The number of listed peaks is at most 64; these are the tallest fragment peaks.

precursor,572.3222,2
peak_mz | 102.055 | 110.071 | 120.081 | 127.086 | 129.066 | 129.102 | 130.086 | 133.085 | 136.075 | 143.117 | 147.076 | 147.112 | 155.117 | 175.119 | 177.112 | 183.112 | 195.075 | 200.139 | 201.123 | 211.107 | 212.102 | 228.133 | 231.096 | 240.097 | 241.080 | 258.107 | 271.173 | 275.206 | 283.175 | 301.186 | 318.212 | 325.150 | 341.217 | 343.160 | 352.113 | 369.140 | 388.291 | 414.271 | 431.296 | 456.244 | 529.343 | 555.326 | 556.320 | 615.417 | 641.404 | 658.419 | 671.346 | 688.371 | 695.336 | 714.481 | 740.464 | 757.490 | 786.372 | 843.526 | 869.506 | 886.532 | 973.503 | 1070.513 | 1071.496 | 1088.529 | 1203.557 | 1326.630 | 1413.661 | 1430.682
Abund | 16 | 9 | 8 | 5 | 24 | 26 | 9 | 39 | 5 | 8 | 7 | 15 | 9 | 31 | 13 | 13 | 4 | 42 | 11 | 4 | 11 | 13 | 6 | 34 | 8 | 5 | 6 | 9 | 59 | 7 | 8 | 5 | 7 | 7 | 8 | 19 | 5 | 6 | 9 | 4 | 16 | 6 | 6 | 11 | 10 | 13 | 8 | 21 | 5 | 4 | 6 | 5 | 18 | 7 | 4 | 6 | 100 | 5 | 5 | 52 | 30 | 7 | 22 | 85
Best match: EQEVNILK[+43.0058]K (prob. 0.90)
Modifications: carbamylation on K8; Calculated monoisotopic mass: 1142.6295 Da; Mass error: +0.3 ppm; Bonds covered: 6 of 8; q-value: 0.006; From protein: Myosin-9 (MYH9, P35579); Stretches of unproven order: E1-Q2, N5-I6
Peak identities: 102.055 [a1+], 129.102 [y1-H2O+], 130.086 [y1-NH3+], 147.112 [y1+], 240.097 [b2-H2O+], 241.080 [b2-NH3+], 258.107 [b2+], 301.186 [y2-NH3+], 318.212 [y2+], 369.140 [b3-H2O+], 414.271 [y3-NH3+], 431.296 [y3+], 658.419 [y5+], 695.336 [b6-H2O+], 740.464 [y6-NH3+], 757.490 [y6+], 869.506 [y7-NH3+], 886.532 [y7+]

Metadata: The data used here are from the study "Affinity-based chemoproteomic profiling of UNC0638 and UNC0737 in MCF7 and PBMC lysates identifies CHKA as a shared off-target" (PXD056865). Sample organism: Homo sapiens. Recorded for this sample: strain: peripheral blood mononuclear cells; material: whole cell lysate; extract: affinity pull-down on immobilised UNC0965 (biotinylated UNC0638). The proteins were cleaved with trypsin. These spectra were measured on Q Exactive. Multiply charged fragments may be listed at their singly charged m/z, since the data were charge-deconvoluted.